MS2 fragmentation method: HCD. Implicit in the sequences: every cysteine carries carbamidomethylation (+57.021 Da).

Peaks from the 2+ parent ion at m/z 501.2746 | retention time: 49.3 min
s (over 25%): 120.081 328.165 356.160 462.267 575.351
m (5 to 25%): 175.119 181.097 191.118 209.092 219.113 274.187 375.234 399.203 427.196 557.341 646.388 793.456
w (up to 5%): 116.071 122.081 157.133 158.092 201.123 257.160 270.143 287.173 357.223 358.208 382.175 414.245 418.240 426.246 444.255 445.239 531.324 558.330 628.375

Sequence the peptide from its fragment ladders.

Neutral precursor mass: 1000.535 Da, from m/z 501.2746 at charge 2+.

In the y series, reading runs from the C-terminus and begins at water plus a proton (19.018):
y1 175.119: +156.101 = R
y2 274.187: +99.068 = V
y3 375.234: +101.047 = T
y4 462.267: +87.033 = S
y5 575.351: +113.084 = L/I
y6 646.388: +71.037 = A
y7 793.456: +147.068 = F
Going from the last y ion to the whole peptide (MH+): 208.09 = a gap consistent with A + H

The b ions, taken from the N-terminus, build up from a proton (1.007):
b2 209.092: +208.085 = a gap consistent with A + H
b3 356.160: +147.068 = F
b4 427.196: +71.036 = A

What the steps support is [208.085 Da]FALSTVR; they leave the rest open. Read L as L or I.

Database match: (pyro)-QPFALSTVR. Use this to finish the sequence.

- (pyro)-QP: calculated 208.085, observed 208.085
The peptide's calculated mass is 1000.534 Da.

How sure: high
Annotation: 120.081: immonium F, 158.092: y1-NH3, 175.119: y1, 181.097: a2, 191.118: internal FA-CO, 201.123: internal LS, 209.092: b2, 219.113: internal FA, 257.160: y2-NH3, 274.187: y2, 328.165: a3, 356.160: b3, 357.223: y3-H2O, 358.208: y3-NH3, 375.234: y3, 399.203: a4, 427.196: b4, 444.255: y4-H2O, 445.239: y4-NH3, 462.267: y4, 557.341: y5-H2O, 558.330: y5-NH3, 575.351: y5, 628.375: y6-H2O, 646.388: y6, 793.456: y7